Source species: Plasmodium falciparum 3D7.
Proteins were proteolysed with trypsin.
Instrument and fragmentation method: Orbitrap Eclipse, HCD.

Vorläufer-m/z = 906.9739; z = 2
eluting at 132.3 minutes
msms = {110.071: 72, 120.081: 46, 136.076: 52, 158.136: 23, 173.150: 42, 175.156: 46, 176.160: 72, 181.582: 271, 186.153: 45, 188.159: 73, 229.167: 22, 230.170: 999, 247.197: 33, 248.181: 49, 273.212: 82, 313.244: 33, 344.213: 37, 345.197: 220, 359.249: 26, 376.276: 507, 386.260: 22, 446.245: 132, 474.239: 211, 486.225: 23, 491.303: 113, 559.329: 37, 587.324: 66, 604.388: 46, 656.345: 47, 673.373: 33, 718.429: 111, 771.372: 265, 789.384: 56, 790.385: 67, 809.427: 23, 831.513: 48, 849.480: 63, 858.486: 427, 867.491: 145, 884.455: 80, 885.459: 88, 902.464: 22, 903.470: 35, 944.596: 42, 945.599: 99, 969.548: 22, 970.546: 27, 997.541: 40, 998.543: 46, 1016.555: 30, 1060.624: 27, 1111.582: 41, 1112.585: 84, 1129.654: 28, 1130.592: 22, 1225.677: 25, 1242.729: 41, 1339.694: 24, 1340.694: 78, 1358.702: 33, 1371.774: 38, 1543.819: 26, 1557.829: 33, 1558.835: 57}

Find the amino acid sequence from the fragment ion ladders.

From precursor m/z 906.9739 and charge 2+, the neutral mass comes to 1811.933 Da.

Reading the y ions from the C-terminus, with water plus a proton (19.018) as the start:
y1 376.276: +357.258 = K(+229.16)
y2 491.303: +115.027 = D
y3 604.388: +113.085 = L/I
y4 718.429: +114.041 = N
y5 831.513: +113.084 = L/I
y6 944.596: +113.083 = L/I
From: last y ion; to: whole peptide (MH+); difference: 868.34 = a gap that this step does not resolve

From the N-terminus, the b series, with one proton (1.007) as its origin:
b1 345.197: +344.190 = D with the terminal +229.16
b2 474.239: +129.042 = E
b3 587.324: +113.085 = L/I

Given the precursor mass, the b ion at 587.324 and the y ion at 944.596 break bonds that are 282.03 apart: a gap that this step does not resolve

Combined: [+229.1629]-DEL<282.03>LLNLDK[+229.1629]. These steps give only the mass of each gap. Each L may be isoleucine.

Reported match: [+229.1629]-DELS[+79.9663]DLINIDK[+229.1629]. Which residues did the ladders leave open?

282.03 Da is S[+79.9663]D, whose residues add up to 282.025.
Total: 1811.932 Da calculated, 1811.933 Da from the precursor.

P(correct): 99%
Explained peaks:
ion	m/z
cleaved tag	230.17
b1	345.20
y1-NH3	359.25
y1	376.28
a2	446.25
b2	474.24
y2	491.30
a3	559.33
b3	587.32
y3	604.39
b4-H3PO4	656.35
y4	718.43
b5-H3PO4	771.37
y5	831.51
b6-H3PO4	884.46
b6-H3PO4 isotope	885.46
y6	944.60
b7-H3PO4	997.54
b7-H3PO4 isotope	998.54
b8-H3PO4	1111.58